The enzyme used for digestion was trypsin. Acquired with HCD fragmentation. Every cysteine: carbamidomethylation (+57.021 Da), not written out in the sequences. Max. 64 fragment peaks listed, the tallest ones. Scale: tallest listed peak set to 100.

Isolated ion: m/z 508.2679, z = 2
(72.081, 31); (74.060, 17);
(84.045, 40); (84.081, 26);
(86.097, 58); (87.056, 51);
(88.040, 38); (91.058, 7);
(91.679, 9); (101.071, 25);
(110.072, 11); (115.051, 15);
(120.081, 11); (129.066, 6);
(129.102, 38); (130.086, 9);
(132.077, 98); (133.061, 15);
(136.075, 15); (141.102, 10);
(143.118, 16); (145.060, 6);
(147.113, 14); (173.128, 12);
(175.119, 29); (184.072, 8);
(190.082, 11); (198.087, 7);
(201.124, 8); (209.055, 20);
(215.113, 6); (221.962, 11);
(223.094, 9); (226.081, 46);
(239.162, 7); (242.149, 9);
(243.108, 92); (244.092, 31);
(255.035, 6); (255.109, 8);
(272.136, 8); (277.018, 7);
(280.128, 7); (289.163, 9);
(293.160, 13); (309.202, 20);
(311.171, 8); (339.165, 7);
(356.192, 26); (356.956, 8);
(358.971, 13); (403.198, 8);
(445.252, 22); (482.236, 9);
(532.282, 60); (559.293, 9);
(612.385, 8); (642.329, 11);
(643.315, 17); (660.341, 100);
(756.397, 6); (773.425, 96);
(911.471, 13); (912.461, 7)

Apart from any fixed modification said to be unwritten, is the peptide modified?
No.

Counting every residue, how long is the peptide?
The peptide is 9 residues long.

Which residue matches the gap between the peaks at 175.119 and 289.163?
A residue mass of 114.043, that of asparagine (N), matches the observed gap of 114.044.

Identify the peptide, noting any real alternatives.
NQLQSGVNR
How sure: 99%

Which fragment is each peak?
m/z 72.081: immonium V
m/z 84.045: immonium Q-NH3
m/z 86.097: immonium L/I
m/z 87.056: a1
m/z 101.071: immonium Q
m/z 145.060: int(SG)
m/z 175.119: y1
m/z 215.113: a2
m/z 226.081: b2-NH3
m/z 242.149: int(QL)
m/z 243.108: b2
m/z 272.136: y2-NH3
m/z 289.163: y2
m/z 339.165: b3-NH3
m/z 356.192: b3
m/z 445.252: y4
m/z 532.282: y5
m/z 642.329: y6-H2O
m/z 643.315: y6-NH3
m/z 660.341: y6
m/z 756.397: y7-NH3
m/z 773.425: y7

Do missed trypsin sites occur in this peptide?
No missed cleavages.

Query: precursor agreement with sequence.
The m/z should be 508.2676 in theory, so the error is +0.6 ppm.

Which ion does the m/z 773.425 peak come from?
The peak at m/z 773.425 comes from y7, that is, the last 7 residues (LQSGVNR), charge 1+.

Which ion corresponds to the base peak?
The peak at m/z 660.341 is assigned to y6, which represents the last 6 residues (QSGVNR), charge 1+.